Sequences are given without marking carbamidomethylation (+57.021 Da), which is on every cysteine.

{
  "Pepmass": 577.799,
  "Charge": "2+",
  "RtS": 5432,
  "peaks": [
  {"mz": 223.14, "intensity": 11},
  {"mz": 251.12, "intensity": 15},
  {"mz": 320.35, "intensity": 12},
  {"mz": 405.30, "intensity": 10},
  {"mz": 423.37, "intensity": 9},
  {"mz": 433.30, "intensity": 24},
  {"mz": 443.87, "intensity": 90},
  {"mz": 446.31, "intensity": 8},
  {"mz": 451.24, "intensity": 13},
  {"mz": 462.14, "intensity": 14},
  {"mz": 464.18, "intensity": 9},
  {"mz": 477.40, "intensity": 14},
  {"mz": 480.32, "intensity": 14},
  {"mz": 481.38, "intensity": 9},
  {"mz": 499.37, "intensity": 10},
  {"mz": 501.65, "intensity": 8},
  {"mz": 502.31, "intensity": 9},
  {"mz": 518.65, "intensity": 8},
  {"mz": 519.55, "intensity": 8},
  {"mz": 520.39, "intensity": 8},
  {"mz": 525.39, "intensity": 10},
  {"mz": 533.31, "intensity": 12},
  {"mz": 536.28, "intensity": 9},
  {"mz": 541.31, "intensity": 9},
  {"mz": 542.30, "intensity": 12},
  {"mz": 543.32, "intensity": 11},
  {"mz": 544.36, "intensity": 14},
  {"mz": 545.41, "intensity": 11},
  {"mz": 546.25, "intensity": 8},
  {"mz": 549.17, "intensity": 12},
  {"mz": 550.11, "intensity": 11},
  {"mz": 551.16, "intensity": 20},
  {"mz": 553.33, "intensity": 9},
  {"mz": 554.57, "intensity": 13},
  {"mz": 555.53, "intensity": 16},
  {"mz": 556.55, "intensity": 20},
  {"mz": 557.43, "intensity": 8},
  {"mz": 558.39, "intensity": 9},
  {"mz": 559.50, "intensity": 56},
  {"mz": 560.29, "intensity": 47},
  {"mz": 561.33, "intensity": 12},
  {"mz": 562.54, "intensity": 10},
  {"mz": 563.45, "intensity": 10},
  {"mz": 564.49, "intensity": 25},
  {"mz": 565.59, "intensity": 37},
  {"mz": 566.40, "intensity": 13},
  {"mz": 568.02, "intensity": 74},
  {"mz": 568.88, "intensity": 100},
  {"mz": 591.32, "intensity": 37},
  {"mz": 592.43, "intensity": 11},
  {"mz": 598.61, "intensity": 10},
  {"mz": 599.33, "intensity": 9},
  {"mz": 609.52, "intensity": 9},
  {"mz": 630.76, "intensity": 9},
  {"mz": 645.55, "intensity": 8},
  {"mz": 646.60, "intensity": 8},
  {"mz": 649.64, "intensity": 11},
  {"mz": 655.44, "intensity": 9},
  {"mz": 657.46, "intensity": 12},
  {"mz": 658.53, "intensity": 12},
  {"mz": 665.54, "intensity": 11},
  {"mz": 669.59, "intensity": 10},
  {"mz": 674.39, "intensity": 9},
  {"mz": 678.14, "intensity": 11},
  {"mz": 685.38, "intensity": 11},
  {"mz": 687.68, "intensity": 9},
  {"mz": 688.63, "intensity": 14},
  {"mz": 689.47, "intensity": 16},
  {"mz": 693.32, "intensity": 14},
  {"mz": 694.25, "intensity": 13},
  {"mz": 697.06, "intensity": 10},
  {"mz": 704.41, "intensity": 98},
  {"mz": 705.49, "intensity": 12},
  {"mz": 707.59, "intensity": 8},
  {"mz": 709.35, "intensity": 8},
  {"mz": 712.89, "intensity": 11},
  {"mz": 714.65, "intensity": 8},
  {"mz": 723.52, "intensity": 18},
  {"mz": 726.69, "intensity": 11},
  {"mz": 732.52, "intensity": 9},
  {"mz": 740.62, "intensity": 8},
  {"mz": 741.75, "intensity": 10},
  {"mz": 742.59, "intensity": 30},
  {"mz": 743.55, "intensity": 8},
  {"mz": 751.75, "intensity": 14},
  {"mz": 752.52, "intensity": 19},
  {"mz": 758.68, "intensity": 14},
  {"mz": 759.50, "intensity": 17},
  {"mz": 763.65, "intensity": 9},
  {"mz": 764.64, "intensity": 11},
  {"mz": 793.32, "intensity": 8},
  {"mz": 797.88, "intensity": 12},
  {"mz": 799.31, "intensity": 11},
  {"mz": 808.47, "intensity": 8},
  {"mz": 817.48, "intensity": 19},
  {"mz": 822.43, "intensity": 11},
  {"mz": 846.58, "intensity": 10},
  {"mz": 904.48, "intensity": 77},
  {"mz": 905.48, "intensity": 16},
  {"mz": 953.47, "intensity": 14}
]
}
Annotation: {"568.88": "parent-H2O++", "704.41": "y6+", "904.48": "y8+", "591.32": "y5+", "433.30": "b4-H2O+", "817.48": "y7+", "905.48": "y8+ 13C", "251.12": "b2+", "693.32": "b6+", "451.24": "b4+", "705.49": "y6+ 13C", "592.43": "y5+ 13C", "223.14": "a2+", "808.47": "b7+"}
Best hit: YSSIIEDLSK [firm]
Modifications: none | Formula: C51H83N11O19 | Calculated monoisotopic mass: 1153.5867 Da | Cleavages seen: 6 of 9 | Neutral mass: 1153.583 Da | Order taken from the database: Y1-S2, L8-K10

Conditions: The biological material was derived from Magallana gigas. Proteolysis: trypsin. These are CID spectra. The fragment scans are low resolution (about ±0.5 m/z).